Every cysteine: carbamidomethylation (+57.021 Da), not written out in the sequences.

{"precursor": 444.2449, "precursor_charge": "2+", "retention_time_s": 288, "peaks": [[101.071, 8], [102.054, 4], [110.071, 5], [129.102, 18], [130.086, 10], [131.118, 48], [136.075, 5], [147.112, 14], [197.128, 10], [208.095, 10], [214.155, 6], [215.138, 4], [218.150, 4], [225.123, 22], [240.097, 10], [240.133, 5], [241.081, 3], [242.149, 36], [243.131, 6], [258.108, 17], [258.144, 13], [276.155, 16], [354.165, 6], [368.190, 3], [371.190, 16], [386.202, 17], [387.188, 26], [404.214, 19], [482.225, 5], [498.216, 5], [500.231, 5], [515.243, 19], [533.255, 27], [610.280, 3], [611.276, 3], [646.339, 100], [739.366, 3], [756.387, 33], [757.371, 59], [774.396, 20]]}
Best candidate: LQLEQEK
Estimated probability: 0.65
Other candidates: IQELQEK (confidence 0.35)
More than one sequence is compatible with the scan.
Fragment matches (best match):
* 147.112 = y1
* 276.155 = y2
* 404.214 = y3
* 533.255 = y4
* 646.339 = y5
* 774.396 = y6
* 242.149 = b2
* 129.102 = y1-H2O
* 130.086 = y1-NH3
* 258.144 = y2-H2O
* 386.202 = y3-H2O
* 387.188 = y3-NH3
* 515.243 = y4-H2O
* 756.387 = y6-H2O
* 757.371 = y6-NH3
* 225.123 = b2-NH3
* 214.155 = a2
* 215.138 = internal-LE-CO
* 240.097 = internal-EQ-H2O
* 243.131 = internal-LE
* 258.108 = internal-EQ
* 371.190 = internal-QLE
* 500.231 = internal-LEQE
* 101.071 = immonium Q
* 102.054 = immonium E

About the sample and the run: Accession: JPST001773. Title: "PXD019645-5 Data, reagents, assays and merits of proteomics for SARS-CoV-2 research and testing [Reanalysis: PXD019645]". Protease: trypsin. Instrument = Orbitrap Fusion Lumos.